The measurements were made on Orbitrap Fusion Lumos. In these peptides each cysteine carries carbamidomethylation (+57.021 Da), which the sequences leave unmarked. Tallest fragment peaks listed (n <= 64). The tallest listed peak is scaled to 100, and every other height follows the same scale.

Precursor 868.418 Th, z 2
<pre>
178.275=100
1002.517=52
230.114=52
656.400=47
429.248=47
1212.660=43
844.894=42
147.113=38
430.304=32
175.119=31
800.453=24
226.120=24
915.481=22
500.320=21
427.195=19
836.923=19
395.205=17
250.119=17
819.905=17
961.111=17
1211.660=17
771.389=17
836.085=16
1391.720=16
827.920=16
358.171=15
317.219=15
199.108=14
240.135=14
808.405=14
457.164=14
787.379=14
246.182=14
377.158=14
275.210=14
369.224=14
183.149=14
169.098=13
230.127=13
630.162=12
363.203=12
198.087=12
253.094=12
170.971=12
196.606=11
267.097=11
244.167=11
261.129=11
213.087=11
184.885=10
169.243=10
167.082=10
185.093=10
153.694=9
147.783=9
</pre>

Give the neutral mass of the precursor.
A neutral mass of 1734.821 Da follows from (m/z − 1.00728) × 2.

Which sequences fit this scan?
TQQS(ph)PISNGSPELGIK (almost certain, 98%)

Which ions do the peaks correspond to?
- y1, 147.113
- b2-NH3, 213.087
- b2, 230.114
- y3, 317.219
- b3, 358.171
- b4-H3PO4, 427.195
- y4, 430.304
- y6, 656.400
- y8, 800.453
- y12, 1211.660